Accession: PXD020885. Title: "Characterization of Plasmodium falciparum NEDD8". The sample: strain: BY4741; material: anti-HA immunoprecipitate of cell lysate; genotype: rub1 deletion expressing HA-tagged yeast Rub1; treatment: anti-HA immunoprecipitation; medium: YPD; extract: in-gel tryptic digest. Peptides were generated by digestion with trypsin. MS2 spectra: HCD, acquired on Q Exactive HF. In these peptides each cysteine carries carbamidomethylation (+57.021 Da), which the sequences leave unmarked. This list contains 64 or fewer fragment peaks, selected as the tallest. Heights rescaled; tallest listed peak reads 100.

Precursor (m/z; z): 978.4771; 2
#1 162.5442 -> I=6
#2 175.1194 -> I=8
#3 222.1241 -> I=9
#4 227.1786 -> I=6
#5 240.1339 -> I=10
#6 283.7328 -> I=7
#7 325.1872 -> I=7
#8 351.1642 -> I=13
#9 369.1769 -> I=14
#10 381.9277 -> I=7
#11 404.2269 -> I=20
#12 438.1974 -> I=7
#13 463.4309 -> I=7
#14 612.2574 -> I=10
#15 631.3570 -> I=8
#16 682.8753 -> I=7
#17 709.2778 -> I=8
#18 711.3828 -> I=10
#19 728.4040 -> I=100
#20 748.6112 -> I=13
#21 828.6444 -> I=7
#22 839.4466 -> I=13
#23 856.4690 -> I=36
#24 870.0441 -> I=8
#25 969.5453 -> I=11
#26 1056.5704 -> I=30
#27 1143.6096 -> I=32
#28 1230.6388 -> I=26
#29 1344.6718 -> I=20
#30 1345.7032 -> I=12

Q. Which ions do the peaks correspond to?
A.
175.12: y1
404.23: y4
631.36: y6
728.40: y7
856.47: y8
969.55: y9
1056.57: y10
1143.61: y11
1230.64: y12
1344.67: y13
240.13: b2
369.18: b3
612.26: b5
711.38: y7-NH3
839.45: y8-NH3
222.12: b2-H2O
351.16: b3-H2O
709.28: b6-NH3
325.19: int PNL

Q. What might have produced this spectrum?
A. [-17.0265]-QKENENSSSIQPNLSAAR, probability 99%

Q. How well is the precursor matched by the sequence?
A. theoretical_mz=978.4745; error=+2.7 ppm.

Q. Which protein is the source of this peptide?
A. NEDD8-conjugating enzyme UBC12 (UBC12, P52491), residues 12 to 29.